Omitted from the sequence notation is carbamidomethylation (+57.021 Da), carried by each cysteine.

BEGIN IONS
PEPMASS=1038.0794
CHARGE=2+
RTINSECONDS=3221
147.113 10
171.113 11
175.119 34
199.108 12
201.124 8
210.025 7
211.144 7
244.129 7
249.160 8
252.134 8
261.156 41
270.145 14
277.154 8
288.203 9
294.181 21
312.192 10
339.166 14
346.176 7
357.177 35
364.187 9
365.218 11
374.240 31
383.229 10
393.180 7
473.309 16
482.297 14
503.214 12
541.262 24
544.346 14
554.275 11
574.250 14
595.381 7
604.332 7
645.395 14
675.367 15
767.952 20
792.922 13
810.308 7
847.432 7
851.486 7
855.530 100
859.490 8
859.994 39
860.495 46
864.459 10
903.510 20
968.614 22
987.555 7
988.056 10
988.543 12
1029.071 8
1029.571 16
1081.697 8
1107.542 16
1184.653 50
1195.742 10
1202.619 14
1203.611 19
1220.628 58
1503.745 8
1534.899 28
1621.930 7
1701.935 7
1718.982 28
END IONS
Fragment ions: 147.113 is y(1), 261.156 is y(2), 374.240 is y(3), 473.309 is y(4), 544.346 is y(5), 645.395 is y(6), 855.530 is y(8), 968.614 is y(9), 1081.697 is y(10), 1195.742 is y(11), 1534.899 is y(14), 767.952 is y(14)²⁺, 1621.930 is y(15), 1718.982 is y(16), 859.994 is y(16)²⁺, 903.510 is y(17)²⁺, 987.555 is y(19)²⁺, 199.108 is b(2), 270.145 is b(3), 357.177 is b(4), 541.262 is b(6), 1107.542 is b(11), 1220.628 is b(12), 244.129 is y(2)-NH3, 851.486 is y(16)-NH3²⁺, 252.134 is b(3)-H2O, 339.166 is b(4)-H2O, 1202.619 is b(12)-H2O, 1203.611 is b(12)-NH3, 171.113 is a(2), 1029.071 is p-H2O²⁺, 1029.571 is p-NH3²⁺, 211.144 is internal LP, 294.181 is internal PLT-H2O, 312.192 is internal PLT, 383.229 is internal PLTA, 482.297 is internal PLTAV, 595.381 is internal PLTAVI, 860.495 is y(16)²⁺ iso1, 988.056 is y(19)²⁺ iso1
Sequences that fit:
1) TPASPSPNQNLLPLTAVINK	99%
Modifications: none; Intensity explained: 73%; Bonds covered: 16 of 19; Protein: Diaminopimelate decarboxylase (lysA, Q55484); Measured neutral mass: 2074.144 Da; Stretches of unproven order: P7-Q9, P13-L14
Probably co-isolated: LYSLDGNQPVEAIATNLEK, 2+, precursor 1038.04. Ions: 277.154 is b(2), 364.187 is b(3), 604.332 is y(5), 675.367 is y(6), 859.490 is y(8), 1184.653 is y(11)

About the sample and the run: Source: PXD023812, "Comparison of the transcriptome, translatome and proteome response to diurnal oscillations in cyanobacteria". This sample is of Synechocystis sp. PCC 6803 substr. GT-I origin. Recorded for this sample: strain: PCC 6803 substrain GT-I; material: cells; medium: BG-11; setting: turbidostat photobioreactor, artificial day-night light regime, 7% CO2. Proteolytic enzyme: trypsin. Acquisition details: instrument Q Exactive HF, fragmentation HCD.